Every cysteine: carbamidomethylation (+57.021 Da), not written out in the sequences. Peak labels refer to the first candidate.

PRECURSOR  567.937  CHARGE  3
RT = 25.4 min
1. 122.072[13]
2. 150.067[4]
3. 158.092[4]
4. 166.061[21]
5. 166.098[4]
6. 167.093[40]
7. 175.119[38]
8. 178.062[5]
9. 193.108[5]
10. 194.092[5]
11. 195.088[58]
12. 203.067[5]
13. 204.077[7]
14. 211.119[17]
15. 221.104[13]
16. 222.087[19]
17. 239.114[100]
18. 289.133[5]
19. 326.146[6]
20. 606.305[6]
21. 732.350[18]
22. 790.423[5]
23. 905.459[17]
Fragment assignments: 158.092 = y1-NH3 | 175.119 = y1 | 203.067 = internal-SD | 211.119 = a2 | 221.104 = b2-H2O | 239.114 = b2 | 289.133 = y2-NH3 | 326.146 = b3 | 606.305 = y5 | 732.350 = y13²⁺ | 790.423 = y7 | 905.459 = y8
Candidate sequences:
1. THSDEARDALTQAMR (strong, 90%)
PTMs: none; Molecular formula: C67H112N24O26S; Calculated mass: 1700.7900 Da; Share of listed intensity explained: 57%; Backbone bonds with an ion: 6 of 14; Neutral mass: 1700.789 Da

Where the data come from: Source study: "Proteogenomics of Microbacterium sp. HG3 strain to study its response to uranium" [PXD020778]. The sample analysed here came from Microbacterium sp. Experimental condition: strain: HG3. Proteins were digested with trypsin. Instrument for these spectra: Q Exactive HF.